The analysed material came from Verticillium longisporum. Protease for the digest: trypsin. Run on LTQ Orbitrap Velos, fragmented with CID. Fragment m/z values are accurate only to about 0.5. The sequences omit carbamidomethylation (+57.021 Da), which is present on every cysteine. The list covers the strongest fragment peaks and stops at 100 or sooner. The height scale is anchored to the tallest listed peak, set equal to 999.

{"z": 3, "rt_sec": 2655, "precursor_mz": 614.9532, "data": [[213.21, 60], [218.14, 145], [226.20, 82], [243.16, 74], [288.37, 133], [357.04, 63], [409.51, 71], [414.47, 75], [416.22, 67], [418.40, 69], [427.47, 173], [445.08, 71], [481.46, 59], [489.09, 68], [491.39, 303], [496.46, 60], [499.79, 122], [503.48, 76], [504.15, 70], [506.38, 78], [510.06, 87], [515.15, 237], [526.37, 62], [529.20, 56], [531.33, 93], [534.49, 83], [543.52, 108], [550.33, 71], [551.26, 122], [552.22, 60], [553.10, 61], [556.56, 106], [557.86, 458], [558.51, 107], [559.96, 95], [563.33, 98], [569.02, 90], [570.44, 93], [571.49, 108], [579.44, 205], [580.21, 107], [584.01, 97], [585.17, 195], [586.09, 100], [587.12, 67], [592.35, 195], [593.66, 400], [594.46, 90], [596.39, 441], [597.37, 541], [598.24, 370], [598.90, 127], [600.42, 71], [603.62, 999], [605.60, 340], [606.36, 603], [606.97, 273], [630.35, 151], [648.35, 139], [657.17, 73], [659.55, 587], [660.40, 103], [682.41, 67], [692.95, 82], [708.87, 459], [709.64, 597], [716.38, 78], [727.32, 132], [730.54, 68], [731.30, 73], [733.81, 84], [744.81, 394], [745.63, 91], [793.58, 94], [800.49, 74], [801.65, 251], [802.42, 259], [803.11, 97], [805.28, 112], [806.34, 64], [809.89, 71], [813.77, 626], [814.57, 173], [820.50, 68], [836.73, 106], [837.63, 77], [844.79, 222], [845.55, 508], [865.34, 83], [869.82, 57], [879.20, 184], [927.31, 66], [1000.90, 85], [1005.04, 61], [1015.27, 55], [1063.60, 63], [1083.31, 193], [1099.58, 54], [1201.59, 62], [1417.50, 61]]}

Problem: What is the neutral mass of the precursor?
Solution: Using (m/z − 1.00728) × 3, the mass is 1841.838 Da.

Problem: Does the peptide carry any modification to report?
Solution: No, there is none to report.

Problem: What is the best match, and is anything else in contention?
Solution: GPSNAVFAGDHFFYDAK
ID confidence: 0.98
Could also be: nothing close

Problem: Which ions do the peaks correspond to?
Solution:
218.14  y2
927.31  y7
1099.58  y9
550.33  y9²⁺
659.55  y11²⁺
708.87  y12²⁺
744.81  y13²⁺
801.65  y14²⁺
844.79  y15²⁺
596.39  y16³⁺
526.37  b6
813.77  b15²⁺

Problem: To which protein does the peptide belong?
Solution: Protein CASP (BN1708_006421, A0A0G4MK01), residues 817 to 833 (not unique: other genes encoding it, 6).

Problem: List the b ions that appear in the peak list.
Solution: b6 and b15.